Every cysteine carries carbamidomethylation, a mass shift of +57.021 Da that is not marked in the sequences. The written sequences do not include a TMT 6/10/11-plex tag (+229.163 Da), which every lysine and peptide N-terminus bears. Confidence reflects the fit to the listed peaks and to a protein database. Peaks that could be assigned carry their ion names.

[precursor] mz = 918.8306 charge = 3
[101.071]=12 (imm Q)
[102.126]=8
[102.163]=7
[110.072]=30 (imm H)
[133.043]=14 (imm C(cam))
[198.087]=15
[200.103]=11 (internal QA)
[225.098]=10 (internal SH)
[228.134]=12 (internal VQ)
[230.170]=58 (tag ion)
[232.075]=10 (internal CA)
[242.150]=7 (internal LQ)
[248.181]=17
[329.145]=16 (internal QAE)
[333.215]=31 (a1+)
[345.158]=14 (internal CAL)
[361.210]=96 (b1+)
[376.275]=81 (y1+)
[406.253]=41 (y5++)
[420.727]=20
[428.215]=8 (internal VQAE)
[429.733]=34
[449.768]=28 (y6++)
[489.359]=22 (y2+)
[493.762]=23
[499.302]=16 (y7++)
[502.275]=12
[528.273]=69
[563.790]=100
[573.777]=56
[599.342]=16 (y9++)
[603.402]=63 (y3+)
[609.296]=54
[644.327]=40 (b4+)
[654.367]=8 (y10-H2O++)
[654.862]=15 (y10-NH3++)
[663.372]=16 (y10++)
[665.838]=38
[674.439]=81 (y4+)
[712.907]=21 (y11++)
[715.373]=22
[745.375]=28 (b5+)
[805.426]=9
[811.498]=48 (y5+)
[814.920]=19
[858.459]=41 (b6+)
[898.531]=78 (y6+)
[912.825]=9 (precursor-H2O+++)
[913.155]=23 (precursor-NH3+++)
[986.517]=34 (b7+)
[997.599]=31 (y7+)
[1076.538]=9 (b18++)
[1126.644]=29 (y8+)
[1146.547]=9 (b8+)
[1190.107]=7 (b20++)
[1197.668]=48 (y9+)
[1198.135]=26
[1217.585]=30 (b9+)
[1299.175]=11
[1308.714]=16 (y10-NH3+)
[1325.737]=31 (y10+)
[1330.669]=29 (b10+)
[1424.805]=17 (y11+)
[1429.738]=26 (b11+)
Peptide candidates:
  MPADTLQCALVQAEVSHANIK | firm, 99%
Modified residues: only the fixed ones
Precursor mass error: +3.3 ppm
Bond coverage: 18 of 20
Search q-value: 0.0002
Neutral mass: 2753.470 Da
Order not fixed by the main ion series: P2-D4

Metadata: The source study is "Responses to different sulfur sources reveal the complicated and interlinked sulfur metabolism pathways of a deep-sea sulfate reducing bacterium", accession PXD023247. Source organism: Oceanidesulfovibrio marinus. Sample conditions: run type: fraction series; strain: CS1; material: cells. The peptides come from proteins digested with trypsin. Spectra were acquired by HCD fragmentation; the instrument was Q Exactive Plus.